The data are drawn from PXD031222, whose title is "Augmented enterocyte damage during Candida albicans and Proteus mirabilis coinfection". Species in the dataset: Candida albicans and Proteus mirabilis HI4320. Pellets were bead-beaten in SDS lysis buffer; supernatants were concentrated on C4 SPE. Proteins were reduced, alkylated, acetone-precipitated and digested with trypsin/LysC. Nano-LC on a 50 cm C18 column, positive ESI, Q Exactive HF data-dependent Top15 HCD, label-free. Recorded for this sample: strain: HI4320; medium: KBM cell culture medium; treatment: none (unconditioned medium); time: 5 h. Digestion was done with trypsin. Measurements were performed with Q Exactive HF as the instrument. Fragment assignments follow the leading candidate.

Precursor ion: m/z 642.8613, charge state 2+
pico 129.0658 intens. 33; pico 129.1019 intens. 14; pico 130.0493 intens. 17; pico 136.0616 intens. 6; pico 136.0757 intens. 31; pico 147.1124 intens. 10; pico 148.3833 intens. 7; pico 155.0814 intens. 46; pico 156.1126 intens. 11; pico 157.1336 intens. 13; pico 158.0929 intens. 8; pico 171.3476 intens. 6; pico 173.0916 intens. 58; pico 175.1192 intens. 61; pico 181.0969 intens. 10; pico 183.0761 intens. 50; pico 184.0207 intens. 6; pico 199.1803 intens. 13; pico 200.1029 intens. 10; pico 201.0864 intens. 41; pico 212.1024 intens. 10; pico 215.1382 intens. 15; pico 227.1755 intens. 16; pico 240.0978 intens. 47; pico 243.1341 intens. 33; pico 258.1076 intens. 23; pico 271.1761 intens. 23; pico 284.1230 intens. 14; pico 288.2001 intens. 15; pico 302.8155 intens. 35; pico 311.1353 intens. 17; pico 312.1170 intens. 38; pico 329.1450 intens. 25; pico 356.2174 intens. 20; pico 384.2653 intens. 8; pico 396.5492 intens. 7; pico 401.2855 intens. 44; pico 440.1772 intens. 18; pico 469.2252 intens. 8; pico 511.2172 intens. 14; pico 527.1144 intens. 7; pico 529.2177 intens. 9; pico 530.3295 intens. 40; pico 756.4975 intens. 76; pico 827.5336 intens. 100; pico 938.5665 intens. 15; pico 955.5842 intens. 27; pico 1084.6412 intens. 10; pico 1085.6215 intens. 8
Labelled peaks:
175.1192  y1
288.2001  y2
401.2855  y3
530.3295  y4
756.4975  y6
827.5336  y7
955.5842  y8
1084.6412  y9
201.0864  b2
529.2177  b5
158.0929  y1-NH3
271.1761  y2-NH3
384.2653  y3-NH3
938.5665  y8-NH3
183.0761  b2-H2O
312.1170  b3-H2O
440.1772  b4-H2O
511.2172  b5-H2O
173.0916  a2
199.1803  int(II-CO)
200.1029  int(QA)
215.1382  int(IE-CO)
227.1755  int(II)
240.0978  int(EQ-H2O)
243.1341  int(IE)
258.1076  int(EQ)
311.1353  int(AEQ-H2O)
329.1450  int(AEQ)
356.2174  int(IIE)
Match: EAEQAIIEIIR, almost certain
Formula: C56H97N15O19
Calculated mass: 1283.7085 Da
Mass error: -0.4 ppm
Explained intensity: 74%
Backbone bonds with an ion: 8 of 10
Protein match: Inositol-1-monophosphatase (suhB, B4EZV1)
Location: 46-56
Taxon: Proteus mirabilis
Neutral mass: 1283.708 Da
Order taken from the database: E1-A2